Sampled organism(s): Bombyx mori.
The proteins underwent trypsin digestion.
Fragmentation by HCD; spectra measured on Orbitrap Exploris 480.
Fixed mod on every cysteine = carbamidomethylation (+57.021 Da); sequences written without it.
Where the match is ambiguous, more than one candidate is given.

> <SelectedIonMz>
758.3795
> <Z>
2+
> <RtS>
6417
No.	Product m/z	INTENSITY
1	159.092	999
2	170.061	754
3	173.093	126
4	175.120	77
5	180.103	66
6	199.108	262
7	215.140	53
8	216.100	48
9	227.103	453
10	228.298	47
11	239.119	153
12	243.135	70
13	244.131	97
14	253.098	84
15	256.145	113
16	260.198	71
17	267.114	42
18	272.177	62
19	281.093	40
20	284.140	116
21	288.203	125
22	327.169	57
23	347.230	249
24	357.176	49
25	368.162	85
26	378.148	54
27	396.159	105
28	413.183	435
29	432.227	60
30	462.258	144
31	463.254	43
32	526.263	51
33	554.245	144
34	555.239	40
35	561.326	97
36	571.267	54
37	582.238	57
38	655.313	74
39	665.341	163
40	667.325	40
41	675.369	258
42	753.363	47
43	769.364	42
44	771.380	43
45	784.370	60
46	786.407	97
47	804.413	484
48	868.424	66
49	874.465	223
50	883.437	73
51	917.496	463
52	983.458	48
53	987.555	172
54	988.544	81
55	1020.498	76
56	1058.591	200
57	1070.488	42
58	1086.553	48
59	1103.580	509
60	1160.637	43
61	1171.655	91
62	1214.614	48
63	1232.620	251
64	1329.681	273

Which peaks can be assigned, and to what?
159.09 W immonium
199.11 int PE-CO
215.14 int LE-CO
227.10 int PE
243.14 int LE
256.15 a2
260.20 y2
284.14 b2
347.23 y3
357.18 int LEN
413.18 b3
462.26 y4
561.33 y5
655.31 int PEWLE
665.34 y11^2
675.37 y6
786.41 y7-H2O
804.41 y7
917.50 y8
1086.55 y9-NH3
1103.58 y9
1214.61 y10-H2O
1232.62 y10
1329.68 y11

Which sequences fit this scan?
WPEWLENVDSIK
Probability: 0.99
Probable second peptide in the scan: TAATLALSELIAEGR, charge 2, m/z 758.43; its peaks: b2 173.09, y1 175.12, b3 244.13, y8 874.47, y9 987.56, y10 1058.59